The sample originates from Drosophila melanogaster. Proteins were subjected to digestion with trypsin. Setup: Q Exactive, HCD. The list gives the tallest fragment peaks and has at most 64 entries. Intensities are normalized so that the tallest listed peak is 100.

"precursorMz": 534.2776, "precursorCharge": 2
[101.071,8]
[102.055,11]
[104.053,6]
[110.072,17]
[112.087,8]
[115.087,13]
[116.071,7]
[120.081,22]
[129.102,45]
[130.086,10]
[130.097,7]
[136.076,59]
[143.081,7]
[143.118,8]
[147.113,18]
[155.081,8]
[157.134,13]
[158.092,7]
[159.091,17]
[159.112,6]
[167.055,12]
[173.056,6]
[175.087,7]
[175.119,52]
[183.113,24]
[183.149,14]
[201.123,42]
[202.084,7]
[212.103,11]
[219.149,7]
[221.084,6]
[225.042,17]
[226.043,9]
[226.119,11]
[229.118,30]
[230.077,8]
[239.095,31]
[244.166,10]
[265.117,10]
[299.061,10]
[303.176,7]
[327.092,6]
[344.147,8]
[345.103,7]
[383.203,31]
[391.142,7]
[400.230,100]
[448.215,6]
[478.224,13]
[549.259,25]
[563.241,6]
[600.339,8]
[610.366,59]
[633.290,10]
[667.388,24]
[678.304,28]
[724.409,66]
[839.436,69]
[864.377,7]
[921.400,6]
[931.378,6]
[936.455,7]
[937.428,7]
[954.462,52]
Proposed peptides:
1) LDN[Deamidated]GGPLPQR (prob. 99%)
PTMs: deamidation on N3
Calculated mass: 1066.5407 Da
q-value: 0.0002
Source protein: Rasputin (rin, Q9NH72)
Protein positions: 458-467
Organism: Drosophila melanogaster
Observed mass: 1066.541 Da
Residues whose order the peaks leave open: P6-L7
Annotation: 101.071 [Q immonium] | 112.087 [R-17 immonium] | 155.081 [GP internal] | 158.092 [y1-17] | 173.056 [N[Deamidated]G internal] | 175.119 [y1] | 201.123 [a2] | 212.103 [GGP internal] | 226.119 [PQ internal] | 229.118 [b2] | 230.077 [N[Deamidated]GG internal] | 303.176 [y2] | 344.147 [b3] | 345.103 [DN[Deamidated]GG internal] | 383.203 [y3-17] | 400.230 [y3] | 610.366 [y5] | 667.388 [y6] | 724.409 [y7] | 839.436 [y8] | 936.455 [y9-18] | 937.428 [y9-17] | 954.462 [y9]